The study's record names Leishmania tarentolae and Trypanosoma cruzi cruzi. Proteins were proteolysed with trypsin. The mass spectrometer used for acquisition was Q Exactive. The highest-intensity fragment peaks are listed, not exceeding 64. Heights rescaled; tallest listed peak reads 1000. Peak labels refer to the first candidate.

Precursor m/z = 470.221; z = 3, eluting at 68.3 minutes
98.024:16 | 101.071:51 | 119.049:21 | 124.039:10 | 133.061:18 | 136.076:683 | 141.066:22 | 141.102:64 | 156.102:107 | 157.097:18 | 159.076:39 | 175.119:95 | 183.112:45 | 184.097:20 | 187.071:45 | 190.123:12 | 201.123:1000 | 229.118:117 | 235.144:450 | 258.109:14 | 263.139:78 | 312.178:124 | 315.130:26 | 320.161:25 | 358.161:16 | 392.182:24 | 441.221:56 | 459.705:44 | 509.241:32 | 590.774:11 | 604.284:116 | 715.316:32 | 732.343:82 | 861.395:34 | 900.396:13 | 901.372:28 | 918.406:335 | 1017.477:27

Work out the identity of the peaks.
imm(Q) (101.07); imm(Y) (136.08); VG internal (157.10); GE-CO internal (159.08); y1 (175.12); GE internal (187.07); a2 (201.12); b2 (229.12); YV-CO internal (235.14); EQ internal (258.11); YV internal (263.14); y2 (312.18); GEQ internal (315.13); YVG internal (320.16); y5-NH3++ (358.16); b3 (392.18); y3 (441.22); y7++ (459.71); y8++ (509.24); y9++ (590.77); y4 (604.28); y5-NH3 (715.32); y5 (732.34); y7-H2O (900.40); y7-NH3 (901.37); y7 (918.41); y8 (1017.48)

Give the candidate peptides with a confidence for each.
1. DIYVGEQYEHR (99%)